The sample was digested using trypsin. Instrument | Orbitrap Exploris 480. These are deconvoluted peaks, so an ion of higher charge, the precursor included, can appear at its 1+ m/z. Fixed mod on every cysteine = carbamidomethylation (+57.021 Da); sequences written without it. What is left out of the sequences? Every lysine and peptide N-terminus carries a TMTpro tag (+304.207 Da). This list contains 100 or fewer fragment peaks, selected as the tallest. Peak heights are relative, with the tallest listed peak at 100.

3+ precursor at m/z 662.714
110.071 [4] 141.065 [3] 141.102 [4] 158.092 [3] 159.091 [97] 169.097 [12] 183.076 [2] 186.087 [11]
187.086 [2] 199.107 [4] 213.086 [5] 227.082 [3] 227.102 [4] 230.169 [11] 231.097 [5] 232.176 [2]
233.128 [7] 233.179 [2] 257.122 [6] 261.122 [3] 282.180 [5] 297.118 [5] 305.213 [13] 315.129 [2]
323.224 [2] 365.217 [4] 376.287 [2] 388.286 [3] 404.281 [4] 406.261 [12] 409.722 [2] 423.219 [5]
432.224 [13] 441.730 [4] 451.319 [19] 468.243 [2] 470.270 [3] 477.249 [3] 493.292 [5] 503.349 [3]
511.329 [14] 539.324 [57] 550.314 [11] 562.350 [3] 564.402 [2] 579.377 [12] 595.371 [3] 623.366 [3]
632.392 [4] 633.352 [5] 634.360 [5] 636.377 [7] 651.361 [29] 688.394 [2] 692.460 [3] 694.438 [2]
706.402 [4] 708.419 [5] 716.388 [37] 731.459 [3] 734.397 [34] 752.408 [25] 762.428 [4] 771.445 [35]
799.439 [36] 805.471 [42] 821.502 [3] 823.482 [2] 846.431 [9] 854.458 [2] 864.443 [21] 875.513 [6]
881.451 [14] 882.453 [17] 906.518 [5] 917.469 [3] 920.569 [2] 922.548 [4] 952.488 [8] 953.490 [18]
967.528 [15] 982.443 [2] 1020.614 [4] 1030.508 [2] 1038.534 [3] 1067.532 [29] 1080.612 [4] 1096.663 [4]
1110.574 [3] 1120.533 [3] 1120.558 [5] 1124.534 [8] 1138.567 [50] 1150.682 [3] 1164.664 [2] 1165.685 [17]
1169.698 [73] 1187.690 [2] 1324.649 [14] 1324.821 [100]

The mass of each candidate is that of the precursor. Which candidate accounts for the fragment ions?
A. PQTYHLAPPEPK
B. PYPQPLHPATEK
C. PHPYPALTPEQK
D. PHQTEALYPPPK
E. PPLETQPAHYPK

It's C: PHPYPALTPEQK.

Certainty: very high
Interpreted peaks: 110.07 = imm(H), 282.18 = internal-PAL, 305.21 = whole tag, 451.32 = y1, 511.33 = a2, 539.32 = b2, 562.35 = y2-NH3, 579.38 = y2, 636.38 = b3, 708.42 = y3, 771.45 = a4, 799.44 = b4, 805.47 = y4, 906.52 = y5, 967.53 = b6, 1080.61 = b7, 1187.69 = y8